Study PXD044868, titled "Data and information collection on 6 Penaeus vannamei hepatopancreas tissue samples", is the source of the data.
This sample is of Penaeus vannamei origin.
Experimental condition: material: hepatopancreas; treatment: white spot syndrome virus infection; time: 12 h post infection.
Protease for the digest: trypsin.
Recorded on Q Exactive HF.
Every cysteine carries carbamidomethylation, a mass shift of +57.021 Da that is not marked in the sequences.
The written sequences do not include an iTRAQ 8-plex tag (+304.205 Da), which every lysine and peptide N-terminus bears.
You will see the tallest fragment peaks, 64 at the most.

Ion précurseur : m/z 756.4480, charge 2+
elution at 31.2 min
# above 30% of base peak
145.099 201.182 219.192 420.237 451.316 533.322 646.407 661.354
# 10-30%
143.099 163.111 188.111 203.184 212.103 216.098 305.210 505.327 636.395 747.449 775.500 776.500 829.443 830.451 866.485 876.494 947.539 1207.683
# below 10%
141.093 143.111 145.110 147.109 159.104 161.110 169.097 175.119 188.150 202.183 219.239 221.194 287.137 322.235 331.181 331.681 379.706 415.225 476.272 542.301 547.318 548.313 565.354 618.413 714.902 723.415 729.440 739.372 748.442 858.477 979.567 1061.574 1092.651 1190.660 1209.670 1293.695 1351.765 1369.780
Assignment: DLITEANK
Conf.: very high
Modified residues: only the fixed ones; Chemical formula: C52[13C]14H114N16[15N]2O21; Calculated mass: 1510.8816 Da; Bond coverage: 7 of 7; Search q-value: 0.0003; Protein: Cysteine--tRNA ligase, cytoplasmic (C7M84_014394, A0A3R7QHD6); Location: 504-511; Species: Penaeus vannamei; Neutral mass: 1510.881 Da; Stretches of unproven order: none
Ion assignments: 420.24: b1 | 533.32: b2 | 451.32: y1 | 646.41: b3 | 305.21: tag ion | 866.49: y5 | 876.49: b5 | 636.40: y3 | 747.45: b4 | 505.33: a2 | 947.54: b6 | 618.41: a3 | 1092.65: y7 | 1061.57: b7 | 565.35: y2 | 729.44: b4-H2O | 979.57: y6 | 858.48: b5-H2O